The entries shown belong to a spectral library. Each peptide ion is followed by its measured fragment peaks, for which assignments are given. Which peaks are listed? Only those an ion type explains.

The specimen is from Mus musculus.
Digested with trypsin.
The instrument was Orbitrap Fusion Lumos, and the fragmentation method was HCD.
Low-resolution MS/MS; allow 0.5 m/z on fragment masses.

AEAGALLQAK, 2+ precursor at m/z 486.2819
129.3 129 y1-H2O
147.3 113 y1
173.2 708 a2
183.2 84 b2-H2O
200.3 103 y2-H2O
201.3 896 b2
218.4 95 y2
244.3 171 a3
311.3 91 b4-H2O
328.3 71 y3-H2O
329.3 142 b4
346.3 129 y3
372.3 54 a5
400.4 89 b5
459.4 287 y4
513.3 61 b6
572.5 369 y5
573.6 104 y5 isotope
643.5 129 y6
700.6 530 y7
701.7 141 y7 isotope
771.6 999 y8
772.7 241 y8 isotope
Chance of being right: 99%

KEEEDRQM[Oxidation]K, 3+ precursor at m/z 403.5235
129.3 999 y1-H2O or b2++
147.2 225 y1
289.8 120 y4++
294.2 153 y2
385.2 405 b6-H2O++
578.2 943 y4
579.3 267 y4 isotope
Chance of being right: 99%

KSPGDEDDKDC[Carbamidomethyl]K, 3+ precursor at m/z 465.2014
129.2 835 y1-H2O
147.1 89 y1
216.2 204 b2
307.1 477 y2
422.2 221 y3
541.4 160 y9++
590.0 999 y10++
624.3 184 b11++ or y11-H2O++
633.3 878 y11++
Chance of being right: 99%

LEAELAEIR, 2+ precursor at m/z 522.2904
175.3 106 y1
215.5 696 a2
243.4 820 b2
288.5 183 y2
314.4 187 b3
417.5 178 y3
443.4 160 b4
471.5 34 y4-NH3
488.4 391 y4
489.5 64 y4 isotope
513.8 424 parent-H2O++
601.6 454 y5
730.6 265 y6
731.6 64 y6 isotope
801.8 999 y7
Chance of being right: 99%